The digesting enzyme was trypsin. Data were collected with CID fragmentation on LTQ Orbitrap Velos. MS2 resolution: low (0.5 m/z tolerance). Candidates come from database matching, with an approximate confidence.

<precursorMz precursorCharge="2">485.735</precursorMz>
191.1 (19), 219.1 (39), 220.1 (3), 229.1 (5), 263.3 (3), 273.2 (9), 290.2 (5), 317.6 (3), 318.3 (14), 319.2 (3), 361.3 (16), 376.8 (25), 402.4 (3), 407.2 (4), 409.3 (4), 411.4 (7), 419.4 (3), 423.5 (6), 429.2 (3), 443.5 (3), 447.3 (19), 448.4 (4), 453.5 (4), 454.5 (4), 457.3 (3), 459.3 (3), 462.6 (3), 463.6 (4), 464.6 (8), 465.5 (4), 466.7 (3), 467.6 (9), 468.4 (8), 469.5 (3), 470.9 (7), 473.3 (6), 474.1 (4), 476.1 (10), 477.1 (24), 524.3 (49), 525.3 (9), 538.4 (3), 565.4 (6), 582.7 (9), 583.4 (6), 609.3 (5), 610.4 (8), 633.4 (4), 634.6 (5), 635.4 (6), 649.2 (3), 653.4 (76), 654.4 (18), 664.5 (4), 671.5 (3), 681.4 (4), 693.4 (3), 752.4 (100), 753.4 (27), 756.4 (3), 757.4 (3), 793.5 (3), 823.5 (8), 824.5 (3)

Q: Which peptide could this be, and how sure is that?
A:
#1 FAVEYADR | 0.99

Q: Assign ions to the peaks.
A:
ion	m/z
y3	361.3
y4	524.3
y5	653.4
y6	752.4
y6++	376.8
y7	823.5
b2	219.1
b3	318.3
b4	447.3
b5	610.4
b6	681.4
y2-NH3	273.2
y5-H2O	635.4
a2	191.1
precursor-H2O++	477.1
b4 isotope	448.4
y4 isotope	525.3
y5 isotope	654.4
y6 isotope	753.4
y7 isotope	824.5

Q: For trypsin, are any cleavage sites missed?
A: No.

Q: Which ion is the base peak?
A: m/z 752.4 corresponds to y6, i.e. the last 6 residues (VEYADR), charge 1+.

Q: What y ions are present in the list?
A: y3, y4, y5, y6 and y7.

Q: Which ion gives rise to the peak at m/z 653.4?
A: The peak at m/z 653.4 comes from y5, that is, the last 5 residues (EYADR), charge 1+.